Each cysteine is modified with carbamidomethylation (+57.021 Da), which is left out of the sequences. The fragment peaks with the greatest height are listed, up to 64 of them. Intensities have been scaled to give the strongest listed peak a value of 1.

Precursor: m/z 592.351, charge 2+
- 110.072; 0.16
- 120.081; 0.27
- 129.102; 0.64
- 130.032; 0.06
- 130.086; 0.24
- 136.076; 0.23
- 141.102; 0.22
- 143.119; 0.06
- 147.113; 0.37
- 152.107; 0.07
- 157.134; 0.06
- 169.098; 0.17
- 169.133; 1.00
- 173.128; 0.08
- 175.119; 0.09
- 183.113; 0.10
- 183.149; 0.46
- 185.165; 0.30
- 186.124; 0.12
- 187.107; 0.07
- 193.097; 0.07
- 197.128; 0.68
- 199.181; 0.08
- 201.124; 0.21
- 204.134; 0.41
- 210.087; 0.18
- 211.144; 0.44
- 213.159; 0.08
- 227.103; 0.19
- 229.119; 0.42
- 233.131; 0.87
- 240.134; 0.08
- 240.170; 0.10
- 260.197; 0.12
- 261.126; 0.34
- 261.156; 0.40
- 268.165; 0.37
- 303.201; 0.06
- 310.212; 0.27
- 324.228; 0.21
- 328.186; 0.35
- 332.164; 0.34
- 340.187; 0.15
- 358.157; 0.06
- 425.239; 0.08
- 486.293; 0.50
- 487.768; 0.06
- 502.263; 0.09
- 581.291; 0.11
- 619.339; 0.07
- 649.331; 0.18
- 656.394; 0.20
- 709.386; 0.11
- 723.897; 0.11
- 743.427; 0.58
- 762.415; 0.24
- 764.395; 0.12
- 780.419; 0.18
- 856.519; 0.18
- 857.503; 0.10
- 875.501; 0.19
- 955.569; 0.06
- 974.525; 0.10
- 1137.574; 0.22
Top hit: LDVLSGLPEIK
Estimated probability: 0.99
Formula: C54H94N12O17; Calculated monoisotopic mass: 1182.6860 Da; Backbone bonds with an ion: 7 of 10; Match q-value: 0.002; Protein match: Adenylosuccinate synthetase, chloroplastic (LOC100843709, I1H951); Position in protein: 396-406; Taxon: Brachypodium distachyon; Precursor neutral mass: 1182.687 Da; Order not fixed by the main ion series: L1-D2, G6-L7, P8-E9
Fragment annotation:
- 110.072; 0.16 ?
- 120.081; 0.27 ?
- 129.102; 0.64 y1-H2O
- 130.032; 0.06 ?
- 130.086; 0.24 y1-NH3
- 136.076; 0.23 ?
- 141.102; 0.22 ?
- 143.119; 0.06 ?
- 147.113; 0.37 y1
- 152.107; 0.07 ?
- 157.134; 0.06 ?
- 169.098; 0.17 ?
- 169.133; 1.00 ?
- 173.128; 0.08 ?
- 175.119; 0.09 ?
- 183.113; 0.10 ?
- 183.149; 0.46 ?
- 185.165; 0.30 ?
- 186.124; 0.12 ?
- 187.107; 0.07 ?
- 193.097; 0.07 ?
- 197.128; 0.68 ?
- 199.181; 0.08 ?
- 201.124; 0.21 a2
- 204.134; 0.41 ?
- 210.087; 0.18 ?
- 211.144; 0.44 ?
- 213.159; 0.08 ?
- 227.103; 0.19 ?
- 229.119; 0.42 b2
- 233.131; 0.87 ?
- 240.134; 0.08 ?
- 240.170; 0.10 ?
- 260.197; 0.12 y2
- 261.126; 0.34 ?
- 261.156; 0.40 ?
- 268.165; 0.37 internal GLP
- 303.201; 0.06 ?
- 310.212; 0.27 ?
- 324.228; 0.21 ?
- 328.186; 0.35 b3
- 332.164; 0.34 ?
- 340.187; 0.15 internal LPE
- 358.157; 0.06 ?
- 425.239; 0.08 ?
- 486.293; 0.50 y4
- 487.768; 0.06 ?
- 502.263; 0.09 ?
- 581.291; 0.11 ?
- 619.339; 0.07 ?
- 649.331; 0.18 ?
- 656.394; 0.20 y6
- 709.386; 0.11 ?
- 723.897; 0.11 ?
- 743.427; 0.58 y7
- 762.415; 0.24 ?
- 764.395; 0.12 ?
- 780.419; 0.18 ?
- 856.519; 0.18 y8
- 857.503; 0.10 ?
- 875.501; 0.19 ?
- 955.569; 0.06 y9
- 974.525; 0.10 ?
- 1137.574; 0.22 ?

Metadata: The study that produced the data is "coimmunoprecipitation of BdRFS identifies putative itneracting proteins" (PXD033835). This one is from Brachypodium distachyon. Conditions of this sample: material: leaf; health: healthy; extract: co-immunoprecipitation eluate, in-gel trypsin digest. Digest: trypsin. What were the spectra measured on? Q Exactive HF. Fragment m/z values are singly charged equivalents where a charge could be assigned, and as recorded otherwise.